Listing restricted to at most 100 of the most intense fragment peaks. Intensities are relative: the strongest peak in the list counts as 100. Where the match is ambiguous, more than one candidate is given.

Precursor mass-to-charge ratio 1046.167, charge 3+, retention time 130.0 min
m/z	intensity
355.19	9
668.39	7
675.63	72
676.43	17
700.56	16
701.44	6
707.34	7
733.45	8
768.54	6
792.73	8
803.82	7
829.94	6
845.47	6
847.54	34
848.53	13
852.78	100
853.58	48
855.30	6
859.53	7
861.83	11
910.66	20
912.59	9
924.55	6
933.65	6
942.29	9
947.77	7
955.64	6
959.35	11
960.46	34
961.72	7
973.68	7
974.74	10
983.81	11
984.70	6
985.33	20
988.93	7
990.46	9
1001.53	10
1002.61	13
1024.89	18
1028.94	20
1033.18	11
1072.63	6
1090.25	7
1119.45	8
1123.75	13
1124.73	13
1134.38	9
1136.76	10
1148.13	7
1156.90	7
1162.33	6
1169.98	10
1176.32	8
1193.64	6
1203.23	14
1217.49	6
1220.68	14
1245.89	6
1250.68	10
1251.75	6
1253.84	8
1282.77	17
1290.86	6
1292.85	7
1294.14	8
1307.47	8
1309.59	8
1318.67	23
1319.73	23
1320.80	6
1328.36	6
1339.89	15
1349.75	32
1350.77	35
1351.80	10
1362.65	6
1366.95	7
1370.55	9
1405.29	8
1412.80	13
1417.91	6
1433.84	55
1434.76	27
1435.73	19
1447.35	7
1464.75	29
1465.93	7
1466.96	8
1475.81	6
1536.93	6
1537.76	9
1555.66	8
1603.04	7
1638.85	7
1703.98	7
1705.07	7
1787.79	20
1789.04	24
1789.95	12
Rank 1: ALEFNGTHMAFVDPAADPEYIFYAYKR - almost certain, 99%
Modifications: none | Explained intensity: 45% | Bond coverage: 15 of 26 | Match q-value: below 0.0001 | Source protein: Probable quinol oxidase subunit 2 (qoxA, Q99V36) | Residues: 252-278 | Species: Staphylococcus aureus | Order not fixed by the main ion series: A1-T7, P14-A15, P18-E19, Y23-Y25, K26-R27
Fragment assignments:
y14^2 852.78
y10^2 675.63
b13 1433.84
y6 847.54
y7 960.46
y10 1349.75
y11 1464.75
b13+i 1434.76
b12 1318.67
b12+i 1319.73
b17 1787.79
y5 700.56
y6+i 848.53
y8 1123.75
y17^2 1033.18
y16^2 959.35
b21-H2O^2 1136.76
b9 1001.53
y19^2 1134.38
b7 733.45
y11+i 1465.93
y14 1703.98
y14+i 1705.07
b25^2 1417.91
y12^2 768.54
b10 1072.63
y20-H2O^2 1193.64
y5+i 701.44

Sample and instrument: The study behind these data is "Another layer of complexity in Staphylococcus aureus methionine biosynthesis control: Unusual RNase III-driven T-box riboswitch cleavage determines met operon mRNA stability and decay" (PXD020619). The sample was taken from Staphylococcus aureus subsp. aureus str. Newman. Proteolysis: trypsin. Precursors were fragmented using CID. MS2 resolution: low (0.5 m/z tolerance).